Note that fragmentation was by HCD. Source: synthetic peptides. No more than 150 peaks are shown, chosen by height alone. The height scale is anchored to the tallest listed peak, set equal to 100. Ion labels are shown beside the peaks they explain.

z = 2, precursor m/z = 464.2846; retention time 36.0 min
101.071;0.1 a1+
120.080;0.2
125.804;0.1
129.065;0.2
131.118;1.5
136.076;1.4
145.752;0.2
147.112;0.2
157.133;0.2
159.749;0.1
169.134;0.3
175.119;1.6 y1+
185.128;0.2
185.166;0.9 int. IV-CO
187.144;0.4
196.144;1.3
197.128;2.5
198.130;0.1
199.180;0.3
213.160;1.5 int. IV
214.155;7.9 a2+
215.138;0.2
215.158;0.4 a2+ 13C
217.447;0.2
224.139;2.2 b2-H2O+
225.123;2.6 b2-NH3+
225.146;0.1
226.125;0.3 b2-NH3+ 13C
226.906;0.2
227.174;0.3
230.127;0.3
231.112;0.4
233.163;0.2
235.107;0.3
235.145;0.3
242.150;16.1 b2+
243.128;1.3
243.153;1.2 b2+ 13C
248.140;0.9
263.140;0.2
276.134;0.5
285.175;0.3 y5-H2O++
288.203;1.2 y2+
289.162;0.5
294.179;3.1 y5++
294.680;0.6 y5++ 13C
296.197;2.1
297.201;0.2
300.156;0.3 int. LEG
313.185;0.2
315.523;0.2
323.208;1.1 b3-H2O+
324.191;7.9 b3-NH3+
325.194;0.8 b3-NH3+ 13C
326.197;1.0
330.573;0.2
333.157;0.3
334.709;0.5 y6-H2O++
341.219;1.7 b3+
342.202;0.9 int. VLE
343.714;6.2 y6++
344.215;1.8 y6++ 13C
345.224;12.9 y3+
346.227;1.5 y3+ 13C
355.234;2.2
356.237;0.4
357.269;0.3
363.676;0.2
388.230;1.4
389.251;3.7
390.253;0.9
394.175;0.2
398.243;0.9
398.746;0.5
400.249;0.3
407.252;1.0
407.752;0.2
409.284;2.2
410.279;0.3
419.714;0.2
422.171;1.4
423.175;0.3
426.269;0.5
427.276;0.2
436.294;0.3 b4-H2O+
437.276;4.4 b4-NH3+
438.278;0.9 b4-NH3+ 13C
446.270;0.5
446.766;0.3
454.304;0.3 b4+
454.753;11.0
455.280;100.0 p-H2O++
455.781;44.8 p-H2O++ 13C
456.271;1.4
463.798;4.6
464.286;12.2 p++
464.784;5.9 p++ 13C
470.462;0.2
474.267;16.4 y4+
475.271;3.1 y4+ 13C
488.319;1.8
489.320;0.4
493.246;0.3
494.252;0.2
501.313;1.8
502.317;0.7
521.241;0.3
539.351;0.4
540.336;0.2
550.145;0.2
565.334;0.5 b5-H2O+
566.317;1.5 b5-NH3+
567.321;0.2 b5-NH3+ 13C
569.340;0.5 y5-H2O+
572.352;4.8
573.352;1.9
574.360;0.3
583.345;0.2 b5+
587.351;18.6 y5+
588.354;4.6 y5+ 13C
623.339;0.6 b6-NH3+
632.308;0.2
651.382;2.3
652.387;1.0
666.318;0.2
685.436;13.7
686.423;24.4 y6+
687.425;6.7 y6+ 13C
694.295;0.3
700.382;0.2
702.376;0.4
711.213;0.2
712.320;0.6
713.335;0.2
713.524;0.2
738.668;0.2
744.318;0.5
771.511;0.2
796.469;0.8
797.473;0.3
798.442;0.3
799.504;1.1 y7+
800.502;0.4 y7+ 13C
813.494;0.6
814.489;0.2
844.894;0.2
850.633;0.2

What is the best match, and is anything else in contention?
QIVLEGLR [almost certain, 99%]
Probably mixed in: LQLALVNR (2+, m/z 463.79): y2+ 289.162, b3+ 355.234, y3+ 388.230, b4+ 426.269, y4+ 501.313, b5+ 539.351, y5+ 572.352, y6+ 685.436, y7+ 813.494